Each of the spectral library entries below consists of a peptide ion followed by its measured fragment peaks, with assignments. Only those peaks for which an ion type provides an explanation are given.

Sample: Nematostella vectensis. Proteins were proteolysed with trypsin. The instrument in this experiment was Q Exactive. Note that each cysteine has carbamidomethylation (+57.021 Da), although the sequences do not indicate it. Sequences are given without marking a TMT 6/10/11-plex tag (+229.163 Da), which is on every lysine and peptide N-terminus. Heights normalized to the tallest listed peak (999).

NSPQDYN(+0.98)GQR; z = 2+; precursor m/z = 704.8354
• [112.087:52] (R-NH3 immonium)
• [136.075:62] (Y immonium)
• [158.092:45] (y1-NH3)
• [175.118:311] (y1)
• [186.087:49] (GQ internal)
• [230.169:424] (whole tag)
• [316.217:61] (a1)
• [343.171:39] (y3-NH3)
• [344.212:193] (b1)
• [360.198:999] (y3)
• [403.249:148] (a2)
• [431.244:271] (b2)
• [457.215:59] (y4-H2O)
• [475.224:124] (y4)
• [638.287:416] (y5)
• [656.354:66] (b4)
• [696.318:81] (prec-NH3(2+))
• [754.355:58] (b5-NH3)
• [771.380:442] (b5)
• [934.441:67] (b6)
• [978.421:91] (y8)
• [1049.469:257] (b7)
• [1065.455:49] (y9)
Confidence: very high